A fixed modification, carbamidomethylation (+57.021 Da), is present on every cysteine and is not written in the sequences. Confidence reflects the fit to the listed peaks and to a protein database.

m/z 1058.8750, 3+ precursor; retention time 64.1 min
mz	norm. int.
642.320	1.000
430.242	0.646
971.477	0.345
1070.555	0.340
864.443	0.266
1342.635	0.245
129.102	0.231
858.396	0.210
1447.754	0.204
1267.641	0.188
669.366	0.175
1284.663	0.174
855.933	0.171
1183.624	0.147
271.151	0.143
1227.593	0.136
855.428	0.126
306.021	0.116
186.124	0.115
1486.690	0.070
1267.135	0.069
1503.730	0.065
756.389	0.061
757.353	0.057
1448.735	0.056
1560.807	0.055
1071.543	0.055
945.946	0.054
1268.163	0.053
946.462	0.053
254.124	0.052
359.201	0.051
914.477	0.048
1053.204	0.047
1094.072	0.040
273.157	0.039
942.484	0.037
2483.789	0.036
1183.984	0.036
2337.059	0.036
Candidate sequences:
1) NRPTSISWDGLDSGKLYTLVLTDPDAPSR: 99%
Theoretical neutral mass: 3173.5993 Da; Precursor mass error: +1.2 ppm; Share of listed intensity explained: 88%; Cleavages seen: 18 of 28; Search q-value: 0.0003; Protein: Phosphatidylethanolamine-binding protein 1 (PEBP1, P30086); Species: Homo sapiens; Order taken from the database: N1-R2, P3-I6, D9-L11, S13-G14, P24-D25, P27-R29
Identified fragments:
- 359.201: y(3)+ +PSR
- 430.242: y(4)+ +A
- 642.320: y(6)+ +PD
- 757.353: y(7)+ +D
- 858.396: y(8)+ +T
- 971.477: y(9)+ +L
- 1070.555: y(10)+ +V
- 1183.624: y(11)+ +L
- 1284.663: y(12)+ +T
- 1447.754: y(13)+ +Y
- 1560.807: y(14)+ +L
- 271.151: b(2)+ +NR
- 669.366: b(6)+
- 756.389: b(7)+ +S
- 942.484: b(8)+ +W
- 1227.593: b(11)+ +DGL
- 1342.635: b(12)+ +D
- 1486.690: b(14)+ +SG
- 864.443: b(16)++ +KL
- 1267.135: b(23)++
- 1267.641: y(12)-NH3+
- 254.124: b(2)-NH3+
- 855.428: b(16)-H2O++
- 855.933: b(16)-NH3++
- 1094.072: b(20)-NH3++
- 1448.735: b(27)-NH3++
- 914.477: a(8)+
- 1053.204: precursor-NH3+++
- 186.124: internal GK
- 273.157: internal SGK

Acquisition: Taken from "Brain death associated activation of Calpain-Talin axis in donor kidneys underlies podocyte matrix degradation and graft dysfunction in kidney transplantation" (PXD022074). Derived from Homo sapiens. The sample: run type: fraction series; material: kidney cortex biopsy, pooled; fraction: gel slice 20. Peptides were generated by digestion with trypsin. The spectra were recorded on Q Exactive HF.